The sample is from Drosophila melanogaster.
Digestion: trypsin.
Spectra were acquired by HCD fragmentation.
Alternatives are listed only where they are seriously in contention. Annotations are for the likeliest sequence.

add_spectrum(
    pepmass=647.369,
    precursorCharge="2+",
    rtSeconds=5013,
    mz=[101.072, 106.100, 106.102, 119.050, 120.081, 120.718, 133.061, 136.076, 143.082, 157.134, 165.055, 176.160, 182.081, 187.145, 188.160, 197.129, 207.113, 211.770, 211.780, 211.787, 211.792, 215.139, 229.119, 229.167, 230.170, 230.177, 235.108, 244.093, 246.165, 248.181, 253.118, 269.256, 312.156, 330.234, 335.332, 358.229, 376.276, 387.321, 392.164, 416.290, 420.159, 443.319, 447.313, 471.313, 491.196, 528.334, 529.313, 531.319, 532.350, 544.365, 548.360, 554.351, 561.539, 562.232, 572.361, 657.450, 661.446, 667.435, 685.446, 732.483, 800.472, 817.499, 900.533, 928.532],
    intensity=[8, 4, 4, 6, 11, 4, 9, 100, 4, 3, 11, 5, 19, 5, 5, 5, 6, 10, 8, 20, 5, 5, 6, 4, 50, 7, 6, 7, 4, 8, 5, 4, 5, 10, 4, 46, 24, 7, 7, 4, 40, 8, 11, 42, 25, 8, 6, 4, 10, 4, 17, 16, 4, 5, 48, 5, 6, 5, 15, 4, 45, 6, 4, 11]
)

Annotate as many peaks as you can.
182.081 y1 +Y; 253.118 y2 +A; 358.229 b1 +(tmt)-Q; 471.313 b2 +L; 572.361 b3 +T; 685.446 b4 +L; 800.472 b5 +D; 928.532 b6 +Q; 235.108 y2-H2O; 554.351 b3-H2O; 667.435 b4-H2O; 330.234 a1; 443.319 a2; 544.365 a3; 657.450 a4; 900.533 a6; 187.145 int LT-CO; 197.129 int LT-H2O; 215.139 int LT; 229.119 int LD; 244.093 int DQ; 101.072 immonium Q; 136.076 immonium Y; 230.170 intact tag

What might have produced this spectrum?
(tmt)-QLTLDQLAY
P(correct): 99%

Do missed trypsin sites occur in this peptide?
The peptide contains none.

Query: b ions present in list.
b1, b2, b3, b4, b5 and b6.

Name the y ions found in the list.
y1 and y2.

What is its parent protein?
DNA replication licensing factor Mcm2 (Mcm2, P49735), residues 815 to 823.